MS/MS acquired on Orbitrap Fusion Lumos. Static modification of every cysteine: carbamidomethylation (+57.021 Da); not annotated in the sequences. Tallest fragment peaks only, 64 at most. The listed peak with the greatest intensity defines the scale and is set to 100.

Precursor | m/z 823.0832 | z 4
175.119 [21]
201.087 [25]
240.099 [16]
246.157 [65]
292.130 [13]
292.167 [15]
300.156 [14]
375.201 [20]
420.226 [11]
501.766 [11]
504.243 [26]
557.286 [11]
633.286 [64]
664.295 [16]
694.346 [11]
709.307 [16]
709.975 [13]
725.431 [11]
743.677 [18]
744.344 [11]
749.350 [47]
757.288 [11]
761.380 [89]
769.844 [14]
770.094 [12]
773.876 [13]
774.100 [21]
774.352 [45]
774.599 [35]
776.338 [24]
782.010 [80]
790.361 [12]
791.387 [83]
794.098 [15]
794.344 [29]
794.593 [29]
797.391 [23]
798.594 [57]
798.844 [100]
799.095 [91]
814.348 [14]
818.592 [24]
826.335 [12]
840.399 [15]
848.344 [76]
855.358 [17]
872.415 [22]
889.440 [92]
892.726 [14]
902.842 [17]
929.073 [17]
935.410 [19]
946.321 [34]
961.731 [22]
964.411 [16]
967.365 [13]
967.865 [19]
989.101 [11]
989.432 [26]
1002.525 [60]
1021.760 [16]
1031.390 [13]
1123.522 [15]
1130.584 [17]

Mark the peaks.
| m/z | ion |
|---|---|
| 175.119 | y1 |
| 201.087 | internal EA |
| 246.157 | y2 |
| 292.130 | internal YQ |
| 292.167 | b2 |
| 375.201 | y3 |
| 420.226 | b3 |
| 501.766 | y8++ |
| 504.243 | y4 |
| 557.286 | y9-NH3++ |
| 633.286 | y5 |
| 664.295 | b5 |
| 694.346 | y11++ |
| 761.380 | y6 |
| 782.010 | y18+++ |
| 798.594 | p-H3PO4++++ |
| 798.844 | p-H3PO4++++ M+1 |
| 799.095 | p-H3PO4++++ M+2 |
| 818.592 | p-H2O++++ |
| 840.399 | y13++ |
| 848.344 | b7-H3PO4 |
| 872.415 | y7-NH3 |
| 889.440 | y7 |
| 902.842 | b14-H3PO4++ |
| 946.321 | b7 |
| 967.365 | b15-H3PO4++ |
| 967.865 | b15-H3PO4++ M+1 |
| 1002.525 | y8 |
| 1031.390 | b16-H3PO4++ |
| 1123.522 | y18-H3PO4++ |
| 1130.584 | y9 |

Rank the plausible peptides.
#1 KYQEDS(+79.97)DPERS(+79.97)DYEEQQLQKEEEAR 0.99

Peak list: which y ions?
y1, y2, y3, y4, y5, y6, y7, y8, y9, y11, y13 and y18.